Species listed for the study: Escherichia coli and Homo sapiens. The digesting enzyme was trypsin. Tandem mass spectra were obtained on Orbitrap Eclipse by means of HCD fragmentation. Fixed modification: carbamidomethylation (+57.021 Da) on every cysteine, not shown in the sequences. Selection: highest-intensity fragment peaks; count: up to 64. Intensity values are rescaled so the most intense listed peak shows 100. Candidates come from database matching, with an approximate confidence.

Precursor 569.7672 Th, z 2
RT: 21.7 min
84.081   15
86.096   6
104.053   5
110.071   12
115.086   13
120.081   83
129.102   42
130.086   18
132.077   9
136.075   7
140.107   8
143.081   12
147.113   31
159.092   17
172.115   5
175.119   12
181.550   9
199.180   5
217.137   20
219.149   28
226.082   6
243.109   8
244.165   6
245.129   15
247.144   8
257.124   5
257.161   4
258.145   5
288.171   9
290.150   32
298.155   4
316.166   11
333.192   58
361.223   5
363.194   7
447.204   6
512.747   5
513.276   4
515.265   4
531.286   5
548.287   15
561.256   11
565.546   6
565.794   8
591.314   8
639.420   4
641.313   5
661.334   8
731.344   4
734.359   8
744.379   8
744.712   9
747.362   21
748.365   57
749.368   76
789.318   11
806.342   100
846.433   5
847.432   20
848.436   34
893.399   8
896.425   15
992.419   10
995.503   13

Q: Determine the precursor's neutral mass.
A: Mass (neutral) 1137.520 Da, computed as (m/z − 1.00728) × 2.

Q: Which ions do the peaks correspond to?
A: 84.081 [imm K-NH3], 129.102 [y1-H2O], 130.086 [y1-NH3], 136.075 [imm Y], 147.113 [y1], 159.092 [imm W], 226.082 [b2-NH3], 243.109 [b2], 316.166 [y2-NH3], 333.192 [y2], 512.747 [y7++], 561.256 [precursor-NH3++], 789.318 [b6-NH3], 806.342 [b6], 896.425 [y6], 992.419 [b7]

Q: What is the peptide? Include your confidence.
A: NQYREDWK
Assignment confidence: very strong, 99%
Probably co-isolated: AAFVSEQQQK (2+, m/z 568.29): 143.081 [b2], 290.150 [b3], 531.286 [y4], 747.362 [y6], 846.433 [y7]